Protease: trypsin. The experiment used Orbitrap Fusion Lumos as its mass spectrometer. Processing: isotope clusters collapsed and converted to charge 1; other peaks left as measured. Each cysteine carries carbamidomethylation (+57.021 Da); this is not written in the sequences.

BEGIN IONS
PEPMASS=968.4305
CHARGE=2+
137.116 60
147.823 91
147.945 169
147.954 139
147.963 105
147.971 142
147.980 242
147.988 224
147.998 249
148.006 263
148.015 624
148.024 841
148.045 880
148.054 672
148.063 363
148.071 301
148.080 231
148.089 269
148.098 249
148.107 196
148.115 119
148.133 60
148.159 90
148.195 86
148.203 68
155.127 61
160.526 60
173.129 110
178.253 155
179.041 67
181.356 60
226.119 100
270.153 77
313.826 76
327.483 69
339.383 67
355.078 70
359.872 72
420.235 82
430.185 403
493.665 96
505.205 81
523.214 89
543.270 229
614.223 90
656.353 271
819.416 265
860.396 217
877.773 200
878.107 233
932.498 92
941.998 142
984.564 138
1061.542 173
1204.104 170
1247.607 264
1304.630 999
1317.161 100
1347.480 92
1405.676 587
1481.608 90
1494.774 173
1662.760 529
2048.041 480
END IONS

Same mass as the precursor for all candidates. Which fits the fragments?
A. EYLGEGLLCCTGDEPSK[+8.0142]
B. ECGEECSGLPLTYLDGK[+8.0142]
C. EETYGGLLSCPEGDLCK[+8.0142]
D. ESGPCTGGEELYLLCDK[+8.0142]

D; ESGPCTGGEELYLLCDK[+8.0142]. b and y ions with a match: 1 for A, 1 for B, 2 for C and 13 for D.

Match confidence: near certain, 99%
Annotated peaks: y1-H2O = 137.12; y1 = 155.13; y2 = 270.15; y3 = 430.19; y4 = 543.27; b6-H2O = 614.22; y5 = 656.35; y6 = 819.42; y15++ = 860.40; y7 = 932.50; y8 = 1061.54; y10 = 1247.61; y11 = 1304.63; y12 = 1405.68; y14 = 1662.76